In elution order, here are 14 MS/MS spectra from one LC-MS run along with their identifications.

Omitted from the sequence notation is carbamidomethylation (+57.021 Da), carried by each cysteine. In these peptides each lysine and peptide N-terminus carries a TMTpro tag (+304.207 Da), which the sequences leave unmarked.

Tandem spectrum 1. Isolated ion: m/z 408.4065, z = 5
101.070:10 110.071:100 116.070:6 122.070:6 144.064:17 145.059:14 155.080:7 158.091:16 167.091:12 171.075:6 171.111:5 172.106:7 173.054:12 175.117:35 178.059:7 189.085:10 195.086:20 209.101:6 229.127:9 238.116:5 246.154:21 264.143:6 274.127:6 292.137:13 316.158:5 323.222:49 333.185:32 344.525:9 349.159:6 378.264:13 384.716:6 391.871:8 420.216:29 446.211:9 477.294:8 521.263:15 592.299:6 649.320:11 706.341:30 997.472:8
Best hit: GDTPGHATPGHGGATSSAR, firm
PTMs: only the fixed ones; Molecular formula: C77[13C]7H133N27[15N]2O30; Precursor mass error: +0.6 ppm; From protein: Splicing factor 3B subunit 1 (SF3B1, O75533)
Fragment matches: 110.071 = imm. H, 155.080 = internal-PG, 158.091 = y1-NH3, 167.091 = internal-GH-CO, 171.075 = internal-TS-H2O, 175.117 = y1, 189.085 = internal-TS, 195.086 = internal-GH, 209.101 = internal-HA, 229.127 = y2-NH3, 246.154 = y2, 292.137 = internal-PGH, 316.158 = y3-NH3, 333.185 = y3, 349.159 = internal-PGHG, 420.216 = y4, 521.263 = y5, 592.299 = y6, 649.320 = y7, 706.341 = y8, 997.472 = y11

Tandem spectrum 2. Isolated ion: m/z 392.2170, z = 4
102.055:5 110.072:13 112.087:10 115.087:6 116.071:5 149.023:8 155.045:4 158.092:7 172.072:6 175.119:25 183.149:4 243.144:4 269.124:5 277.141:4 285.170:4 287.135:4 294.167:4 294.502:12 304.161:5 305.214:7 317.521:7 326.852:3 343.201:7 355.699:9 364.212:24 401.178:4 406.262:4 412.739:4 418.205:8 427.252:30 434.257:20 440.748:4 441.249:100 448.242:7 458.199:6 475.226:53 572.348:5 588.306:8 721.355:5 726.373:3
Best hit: EHRPGPIGNER, firm
PTMs: only the fixed ones; Molecular formula: C60[13C]7H109N21[15N]2O20; Precursor mass error: -0.4 ppm; From protein: Protein PRRC2B (PRRC2B, Q5JSZ5)
Fragment matches: 102.055 = imm. E, 110.072 = imm. H, 112.087 = imm. R-NH3, 158.092 = y1-NH3, 172.072 = internal-GN, 175.119 = y1, 243.144 = b3 3+, 287.135 = y2-NH3, 294.167 = internal-HR, 294.502 = b5 3+, 304.161 = y2, 305.214 = tag ion, 326.852 = b6 3+, 355.699 = b3-NH3 2+, 364.212 = b3 2+, 401.178 = y3-NH3, 406.262 = a1, 412.739 = b4 2+, 418.205 = y3, 434.257 = b1, 441.249 = b5 2+, 448.242 = internal-HRPG, 458.199 = y4-NH3, 475.226 = y4, 588.306 = y5

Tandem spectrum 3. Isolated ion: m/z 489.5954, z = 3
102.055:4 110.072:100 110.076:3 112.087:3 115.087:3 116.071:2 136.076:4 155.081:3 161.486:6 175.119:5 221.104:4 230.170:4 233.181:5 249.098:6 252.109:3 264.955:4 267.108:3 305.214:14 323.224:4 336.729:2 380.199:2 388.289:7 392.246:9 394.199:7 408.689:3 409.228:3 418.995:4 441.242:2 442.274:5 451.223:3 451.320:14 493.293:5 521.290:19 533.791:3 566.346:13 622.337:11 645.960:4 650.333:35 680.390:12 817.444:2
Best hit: SEEHNDK, firm
PTMs: only the fixed ones; Molecular formula: C49[13C]14H101N13[15N]4O22; Precursor mass error: -1.0 ppm; From protein: Arginine/serine-rich coiled-coil protein 2 (RSRC2, Q7L4I2)
Fragment matches: 102.055 = imm. E, 110.072 = imm. H, 249.098 = internal-EH-H2O, 252.109 = internal-HN, 267.108 = internal-EH, 305.214 = tag ion, 392.246 = b1, 394.199 = b4 2+, 409.228 = y4 2+, 451.223 = b5 2+, 451.320 = y1, 493.293 = a2, 521.290 = b2, 566.346 = y2, 622.337 = a3, 650.333 = b3, 680.390 = y3, 817.444 = y4

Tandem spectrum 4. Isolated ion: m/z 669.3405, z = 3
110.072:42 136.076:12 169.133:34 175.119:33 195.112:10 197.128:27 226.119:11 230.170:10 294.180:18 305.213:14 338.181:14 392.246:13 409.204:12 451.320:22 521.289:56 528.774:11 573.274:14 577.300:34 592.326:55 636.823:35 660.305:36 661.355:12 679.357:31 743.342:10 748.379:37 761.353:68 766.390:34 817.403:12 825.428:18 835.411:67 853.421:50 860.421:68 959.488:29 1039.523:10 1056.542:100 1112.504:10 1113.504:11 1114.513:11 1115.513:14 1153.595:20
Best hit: SEASSSPPVVTSSSHSR, firm
PTMs: only the fixed ones; Molecular formula: C76[13C]7H137N23[15N]2O32; Precursor mass error: -2.0 ppm; From protein: Transcription factor SOX-2 (SOX2, P48431)
Fragment matches: 110.072 = imm. H, 169.133 = internal-PV-CO, 175.119 = y1, 195.112 = internal-PP, 197.128 = internal-PV, 294.180 = internal-PPV, 305.213 = tag ion, 392.246 = b1, 521.289 = b2, 528.774 = y10 2+, 573.274 = y5, 577.300 = y11 2+, 592.326 = b3, 660.305 = y6, 679.357 = b4, 743.342 = y7-H2O, 748.379 = b5-H2O, 761.353 = y7, 766.390 = b5, 825.428 = a6, 835.411 = b6-H2O, 853.421 = b6, 860.421 = y8, 959.488 = y9, 1039.523 = y10-NH3, 1056.542 = y10, 1153.595 = y11

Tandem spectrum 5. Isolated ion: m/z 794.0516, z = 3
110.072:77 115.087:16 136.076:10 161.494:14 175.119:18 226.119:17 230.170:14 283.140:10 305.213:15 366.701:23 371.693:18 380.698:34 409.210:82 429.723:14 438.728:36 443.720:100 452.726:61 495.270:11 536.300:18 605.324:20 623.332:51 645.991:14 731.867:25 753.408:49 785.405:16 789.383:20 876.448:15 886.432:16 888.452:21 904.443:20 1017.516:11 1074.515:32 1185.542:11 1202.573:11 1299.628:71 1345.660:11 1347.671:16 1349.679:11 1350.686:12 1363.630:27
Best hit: GSSSHGSIPQGEVGSSNM[Oxidation]VSR, good
PTMs: oxidation on M18; Molecular formula: C89[13C]7H159N29[15N]2O37S; Precursor mass error: -3.3 ppm; From protein: Guanine nucleotide exchange factor subunit RIC1 (RIC1, Q4ADV7)
Fragment matches: 110.072 = imm. H, 175.119 = y1, 226.119 = internal-PQ, 283.140 = internal-PQG, 305.213 = tag ion, 371.693 = b5-H2O 2+, 380.698 = b5 2+, 409.210 = b6 2+, 443.720 = b7-H2O 2+, 452.726 = b7 2+, 536.300 = b3, 605.324 = b4-H2O, 623.332 = b4, 789.383 = y8-CH4SO, 876.448 = a7, 886.432 = b7-H2O, 888.452 = y9-CH4SO, 904.443 = b7, 1074.515 = y11-CH4SO, 1202.573 = y12-CH4SO, 1299.628 = y13-CH4SO, 1363.630 = y13

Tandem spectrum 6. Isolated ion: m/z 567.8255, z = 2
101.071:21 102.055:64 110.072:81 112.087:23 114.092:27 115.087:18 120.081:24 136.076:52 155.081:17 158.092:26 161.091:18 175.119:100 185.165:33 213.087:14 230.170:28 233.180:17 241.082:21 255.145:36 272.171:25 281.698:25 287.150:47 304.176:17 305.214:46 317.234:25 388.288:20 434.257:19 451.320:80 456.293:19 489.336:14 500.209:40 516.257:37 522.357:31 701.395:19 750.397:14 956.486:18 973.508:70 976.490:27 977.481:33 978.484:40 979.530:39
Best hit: EQSTLPR, good
PTMs: only the fixed ones; Molecular formula: C42[13C]7H84N12[15N]2O16; Precursor mass error: -0.1 ppm; From protein: mRNA-decapping enzyme 1B (DCP1B, Q8IZD4)
Fragment matches: 101.071 = imm. Q, 102.055 = imm. E, 112.087 = imm. R-NH3, 158.092 = y1-NH3, 175.119 = y1, 255.145 = y2-NH3, 272.171 = y2, 305.214 = tag ion, 434.257 = b1, 701.395 = y6, 750.397 = b4

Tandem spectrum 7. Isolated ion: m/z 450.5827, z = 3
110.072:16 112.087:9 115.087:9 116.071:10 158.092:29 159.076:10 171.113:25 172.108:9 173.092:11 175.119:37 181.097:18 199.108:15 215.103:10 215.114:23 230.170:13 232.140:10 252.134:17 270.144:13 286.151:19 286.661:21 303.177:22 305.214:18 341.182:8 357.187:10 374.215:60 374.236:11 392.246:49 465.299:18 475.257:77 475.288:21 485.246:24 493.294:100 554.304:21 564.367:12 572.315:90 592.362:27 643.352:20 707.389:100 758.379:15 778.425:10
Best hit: STVDAPTAAGR, firm
PTMs: only the fixed ones; Molecular formula: C50[13C]7H97N15[15N]2O20; Precursor mass error: -0.6 ppm; From protein: T-complex protein 1 subunit eta (CCT7, Q99832)
Fragment matches: 112.087 = imm. R-NH3, 158.092 = y1-NH3, 171.113 = internal-PT-CO, 173.092 = internal-TA, 175.119 = y1, 181.097 = internal-PT-H2O, 199.108 = internal-PT, 215.103 = internal-VD, 215.114 = y2-NH3, 232.140 = y2, 252.134 = internal-APT-H2O, 270.144 = internal-APT, 286.151 = y3-NH3, 286.661 = y6 2+, 303.177 = y3, 305.214 = tag ion, 341.182 = internal-APTA, 357.187 = y4-NH3, 374.215 = y4, 392.246 = b1, 465.299 = a2, 475.257 = y5, 475.288 = b2-H2O, 493.294 = b2, 554.304 = y6-H2O, 564.367 = a3, 572.315 = y6, 592.362 = b3, 643.352 = y7, 707.389 = b4, 758.379 = y8, 778.425 = b5

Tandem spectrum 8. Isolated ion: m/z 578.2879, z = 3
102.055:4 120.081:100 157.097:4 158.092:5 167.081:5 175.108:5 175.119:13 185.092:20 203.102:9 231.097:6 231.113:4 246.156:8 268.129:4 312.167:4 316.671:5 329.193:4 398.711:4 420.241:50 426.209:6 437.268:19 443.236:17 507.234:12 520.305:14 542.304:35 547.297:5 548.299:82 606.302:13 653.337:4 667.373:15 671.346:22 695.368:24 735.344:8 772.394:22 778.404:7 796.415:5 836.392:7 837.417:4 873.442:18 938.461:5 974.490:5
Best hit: DQFTTTEVNM[Oxidation]AR, firm
PTMs: oxidation on M10; Molecular formula: C66[13C]7H118N18[15N]2O26S; Precursor mass error: -0.2 ppm; From protein: Prefoldin subunit 3 (VBP1, P61758)
Fragment matches: 102.055 = imm. E, 120.081 = imm. F, 158.092 = y1-NH3, 175.108 = internal-TT-CO, 175.119 = y1, 185.092 = internal-TT-H2O, 203.102 = internal-TT, 231.097 = internal-TE, 246.156 = y2, 329.193 = y3-CH4SO, 420.241 = b1, 443.236 = y4-CH4SO, 507.234 = y4, 520.305 = a2, 542.304 = y5-CH4SO, 548.299 = b2, 606.302 = y5, 667.373 = a3, 671.346 = y6-CH4SO, 695.368 = b3, 735.344 = y6, 772.394 = y7-CH4SO, 778.404 = b4-H2O, 796.415 = b4, 836.392 = y7, 873.442 = y8-CH4SO, 974.490 = y9-CH4SO

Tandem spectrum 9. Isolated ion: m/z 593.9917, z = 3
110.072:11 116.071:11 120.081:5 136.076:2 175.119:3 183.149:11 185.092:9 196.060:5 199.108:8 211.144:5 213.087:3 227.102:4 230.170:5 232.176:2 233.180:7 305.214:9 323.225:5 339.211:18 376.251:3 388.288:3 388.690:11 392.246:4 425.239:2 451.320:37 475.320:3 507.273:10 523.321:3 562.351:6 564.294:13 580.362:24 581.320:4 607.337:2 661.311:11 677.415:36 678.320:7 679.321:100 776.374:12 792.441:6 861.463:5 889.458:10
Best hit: SDGDPIVDPEK, firm
PTMs: only the fixed ones; Molecular formula: C65[13C]14H128N14[15N]4O27; Precursor mass error: -0.8 ppm; From protein: SWI/SNF complex subunit SMARCC2 (SMARCC2, Q8TAQ2)
Fragment matches: 183.149 = internal-PI-CO, 185.092 = internal-DP-CO, 199.108 = internal-PE-CO, 211.144 = internal-PI, 213.087 = internal-DP, 227.102 = internal-PE, 305.214 = tag ion, 339.211 = y3 2+, 392.246 = b1, 425.239 = y9 3+, 451.320 = y1, 507.273 = b2, 562.351 = y2-H2O, 564.294 = b3, 580.362 = y2, 661.311 = b4-H2O, 677.415 = y3, 679.321 = b4, 776.374 = b5, 792.441 = y4, 861.463 = a6, 889.458 = b6

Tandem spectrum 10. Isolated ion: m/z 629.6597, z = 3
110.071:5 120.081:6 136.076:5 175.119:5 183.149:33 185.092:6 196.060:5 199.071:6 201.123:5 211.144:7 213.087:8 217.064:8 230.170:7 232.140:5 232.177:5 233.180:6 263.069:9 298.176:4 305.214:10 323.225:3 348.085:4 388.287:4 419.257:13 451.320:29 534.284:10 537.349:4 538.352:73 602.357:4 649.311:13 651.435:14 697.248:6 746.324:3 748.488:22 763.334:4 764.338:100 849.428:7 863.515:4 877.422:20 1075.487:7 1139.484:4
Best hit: NDDDIM[Oxidation]DPISK, firm
PTMs: oxidation on M6; Molecular formula: C67[13C]14H133N15[15N]4O29S; Precursor mass error: -0.8 ppm; From protein: Serine/threonine-protein phosphatase 4 regulatory subunit 3A (PPP4R3A, Q6IN85)
Fragment matches: 183.149 = internal-PI-CO, 185.092 = internal-DP-CO, 201.123 = internal-IS, 211.144 = internal-PI, 213.087 = internal-DP, 263.069 = internal-M[Oxidation]D, 298.176 = internal-PIS, 305.214 = tag ion, 419.257 = b1, 451.320 = y1, 534.284 = b2, 538.352 = y2, 649.311 = b3, 651.435 = y3, 746.324 = b4-H2O, 748.488 = y4, 764.338 = b4, 849.428 = a5, 863.515 = y5, 877.422 = b5, 1075.487 = b7-CH4SO, 1139.484 = b7

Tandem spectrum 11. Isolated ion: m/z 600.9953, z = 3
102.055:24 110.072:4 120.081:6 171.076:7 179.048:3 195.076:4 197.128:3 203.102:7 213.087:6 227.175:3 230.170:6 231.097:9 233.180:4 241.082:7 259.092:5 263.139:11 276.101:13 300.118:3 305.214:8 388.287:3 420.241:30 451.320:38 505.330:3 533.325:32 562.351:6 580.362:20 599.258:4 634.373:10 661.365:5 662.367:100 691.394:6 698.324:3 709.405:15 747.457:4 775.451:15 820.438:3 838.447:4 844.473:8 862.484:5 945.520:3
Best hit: DIEISTEEEK, firm
PTMs: only the fixed ones; Molecular formula: C65[13C]14H131N13[15N]4O29; Precursor mass error: -0.5 ppm; From protein: La-related protein 7 (LARP7, Q4G0J3)
Fragment matches: 102.055 = imm. E, 203.102 = internal-TE-CO, 213.087 = internal-TE-H2O, 231.097 = internal-TE, 241.082 = internal-EE-H2O, 259.092 = internal-EE, 305.214 = tag ion, 420.241 = b1, 451.320 = y1, 505.330 = a2, 533.325 = b2, 562.351 = y2-H2O, 580.362 = y2, 634.373 = a3, 662.367 = b3, 691.394 = y3-H2O, 709.405 = y3, 747.457 = a4, 775.451 = b4, 820.438 = y4-H2O, 838.447 = y4, 844.473 = b5-H2O, 862.484 = b5, 945.520 = b6-H2O

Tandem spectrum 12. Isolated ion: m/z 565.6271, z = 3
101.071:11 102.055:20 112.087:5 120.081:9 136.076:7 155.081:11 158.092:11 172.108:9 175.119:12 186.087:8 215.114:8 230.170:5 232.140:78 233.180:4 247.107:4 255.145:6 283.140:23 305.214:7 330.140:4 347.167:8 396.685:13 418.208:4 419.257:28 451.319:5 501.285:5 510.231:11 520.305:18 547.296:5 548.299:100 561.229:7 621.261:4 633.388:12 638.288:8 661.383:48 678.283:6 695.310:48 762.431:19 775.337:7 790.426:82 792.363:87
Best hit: NELEIPGQYDGR, firm
PTMs: only the fixed ones; Molecular formula: C67[13C]7H116N18[15N]2O25; Precursor mass error: -0.1 ppm; From protein: DNA-dependent protein kinase catalytic subunit (PRKDC, P78527)
Fragment matches: 101.071 = imm. Q, 102.055 = imm. E, 112.087 = imm. R-NH3, 136.076 = imm. Y, 155.081 = internal-PG, 158.092 = y1-NH3, 175.119 = y1, 186.087 = internal-GQ, 215.114 = y2-NH3, 232.140 = y2, 247.107 = y4-NH3 2+, 283.140 = internal-PGQ, 305.214 = tag ion, 330.140 = y3-NH3, 347.167 = y3, 396.685 = y7 2+, 419.257 = b1, 510.231 = y4, 520.305 = a2, 548.299 = b2, 561.229 = internal-PGQYD, 621.261 = y5-NH3, 633.388 = a3, 638.288 = y5, 661.383 = b3, 678.283 = y6-NH3, 695.310 = y6, 762.431 = a4, 775.337 = y7-NH3, 790.426 = b4, 792.363 = y7

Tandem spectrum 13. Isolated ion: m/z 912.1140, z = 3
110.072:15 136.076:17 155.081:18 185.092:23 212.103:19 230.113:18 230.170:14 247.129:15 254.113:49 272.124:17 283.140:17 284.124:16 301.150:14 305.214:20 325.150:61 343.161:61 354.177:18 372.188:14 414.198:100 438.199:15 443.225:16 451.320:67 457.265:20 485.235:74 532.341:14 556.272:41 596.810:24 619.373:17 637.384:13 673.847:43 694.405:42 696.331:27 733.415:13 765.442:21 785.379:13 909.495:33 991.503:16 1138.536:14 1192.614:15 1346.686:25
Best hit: NLSNEEM[Oxidation]IQAADELEEM[Oxidation]K, good
PTMs: oxidation on M7 and oxidation on M17; Molecular formula: C101[13C]14H190N24[15N]4O43S2; Precursor mass error: -4.8 ppm; From protein: Transcription elongation factor A protein-like 1 (TCEAL1, Q15170)
Fragment matches: 305.214 = tag ion, 451.320 = y1, 532.341 = b2, 619.373 = b3, 733.415 = b4, 991.503 = b6, 1138.536 = b7

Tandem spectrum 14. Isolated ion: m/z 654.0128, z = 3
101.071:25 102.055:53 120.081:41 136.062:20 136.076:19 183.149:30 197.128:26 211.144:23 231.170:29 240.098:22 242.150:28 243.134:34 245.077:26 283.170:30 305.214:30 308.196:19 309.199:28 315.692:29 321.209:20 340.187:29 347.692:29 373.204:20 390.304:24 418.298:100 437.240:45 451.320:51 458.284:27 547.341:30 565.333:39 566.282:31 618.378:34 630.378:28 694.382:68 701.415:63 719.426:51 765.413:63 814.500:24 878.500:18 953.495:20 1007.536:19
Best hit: LM[Oxidation]EALEPPLEEQQI, good
PTMs: oxidation on M2; Molecular formula: C80[13C]7H143N17[15N]2O29S; Precursor mass error: -1.5 ppm; From protein: Chromosome alignment-maintaining phosphoprotein 1 (CHAMP1, Q96JM3)
Fragment matches: 101.071 = imm. Q, 102.055 = imm. E, 242.150 = y2-H2O, 243.134 = y2-NH3, 305.214 = tag ion, 308.196 = internal-PPL, 340.187 = internal-LEP, 390.304 = a1, 418.298 = b1, 437.240 = internal-LEPP, 565.333 = b2, 566.282 = internal-PPLEE, 630.378 = b3-CH4SO, 694.382 = b3, 701.415 = b4-CH4SO, 765.413 = b4, 814.500 = b5-CH4SO, 878.500 = b5, 953.495 = y8, 1007.536 = b6

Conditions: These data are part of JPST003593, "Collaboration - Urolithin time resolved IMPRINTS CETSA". Sampled organism(s): Homo sapiens. HEK293 cells treated, heat-challenged (IMPRINTS-CETSA), soluble proteins digested, TMT16-labelled, pooled and fractionated offline; fractions analysed by LC-MS/MS on a Q Exactive. Conditions of this sample: strain: HEK293; material: cells; fraction: 2. The peptides result from digestion with trypsin. Peptides were fragmented with HCD and the spectra were recorded on Q Exactive.